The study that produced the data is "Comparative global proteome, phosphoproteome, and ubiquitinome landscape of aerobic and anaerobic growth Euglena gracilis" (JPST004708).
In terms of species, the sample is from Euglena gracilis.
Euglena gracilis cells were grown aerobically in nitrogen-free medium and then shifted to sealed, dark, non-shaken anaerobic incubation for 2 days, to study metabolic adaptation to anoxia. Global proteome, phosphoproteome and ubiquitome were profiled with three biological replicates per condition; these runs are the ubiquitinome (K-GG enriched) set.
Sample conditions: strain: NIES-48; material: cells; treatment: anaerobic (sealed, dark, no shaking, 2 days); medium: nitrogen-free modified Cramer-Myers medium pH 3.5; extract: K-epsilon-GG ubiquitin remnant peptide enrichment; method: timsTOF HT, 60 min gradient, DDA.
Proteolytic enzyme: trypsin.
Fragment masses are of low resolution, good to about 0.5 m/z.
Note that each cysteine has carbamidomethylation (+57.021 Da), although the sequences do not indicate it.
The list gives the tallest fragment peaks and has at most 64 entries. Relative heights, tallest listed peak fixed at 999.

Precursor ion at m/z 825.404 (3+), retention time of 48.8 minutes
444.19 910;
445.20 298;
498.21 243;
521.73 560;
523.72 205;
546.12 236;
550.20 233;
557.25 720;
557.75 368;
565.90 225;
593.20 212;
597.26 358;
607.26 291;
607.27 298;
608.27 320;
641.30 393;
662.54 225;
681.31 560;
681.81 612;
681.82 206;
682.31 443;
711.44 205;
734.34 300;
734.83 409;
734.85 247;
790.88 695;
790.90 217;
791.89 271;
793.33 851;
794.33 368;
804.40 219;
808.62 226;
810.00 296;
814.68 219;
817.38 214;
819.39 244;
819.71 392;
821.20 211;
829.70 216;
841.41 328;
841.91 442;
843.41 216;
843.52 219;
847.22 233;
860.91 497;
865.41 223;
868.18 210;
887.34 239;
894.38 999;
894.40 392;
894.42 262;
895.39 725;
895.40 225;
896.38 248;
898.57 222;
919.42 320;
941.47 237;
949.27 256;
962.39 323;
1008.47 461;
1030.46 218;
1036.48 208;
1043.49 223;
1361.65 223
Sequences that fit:
  RPTWFPGAEAPAWLTGEYPGDR	good, 90%
PTMs: none
Elemental formula: C115H160N30O32
Intensity explained: 38%
Bond coverage: 9 of 21
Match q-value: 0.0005
Protein match: Chloroplast light-harvesting complex II protein (Lhcbm10, A8HPH1)
Protein positions: 360-381
Precursor neutral mass: 2473.190 Da
Annotated peaks:
444.19 910 <y4>;
445.20 298 <y4 iso1>;
498.21 243 <?>;
521.73 560 <b9^2>;
523.72 205 <?>;
546.12 236 <?>;
550.20 233 <?>;
557.25 720 <b10^2>;
557.75 368 <?>;
565.90 225 <?>;
593.20 212 <?>;
597.26 358 <?>;
607.26 291 <?>;
607.27 298 <y5>;
608.27 320 <?>;
641.30 393 <b12^2>;
662.54 225 <?>;
681.31 560 <?>;
681.81 612 <y12^2>;
681.82 206 <?>;
682.31 443 <?>;
711.44 205 <?>;
734.34 300 <?>;
734.83 409 <b13^2>;
734.85 247 <?>;
790.88 695 <b14^2>;
790.90 217 <?>;
791.89 271 <?>;
793.33 851 <y7>;
794.33 368 <y7 iso1>;
804.40 219 <?>;
808.62 226 <?>;
810.00 296 <?>;
814.68 219 <?>;
817.38 214 <y15^2>;
819.39 244 <?>;
819.71 392 <precursor-H2O^3>;
821.20 211 <?>;
829.70 216 <?>;
841.41 328 <?>;
841.91 442 <b15^2>;
843.41 216 <?>;
843.52 219 <?>;
847.22 233 <?>;
860.91 497 <?>;
865.41 223 <?>;
868.18 210 <?>;
887.34 239 <?>;
894.38 999 <y8>;
894.40 392 <?>;
894.42 262 <?>;
895.39 725 <?>;
895.40 225 <?>;
896.38 248 <?>;
898.57 222 <?>;
919.42 320 <?>;
941.47 237 <?>;
949.27 256 <?>;
962.39 323 <?>;
1008.47 461 <?>;
1030.46 218 <?>;
1036.48 208 <?>;
1043.49 223 <?>;
1361.65 223 <y12>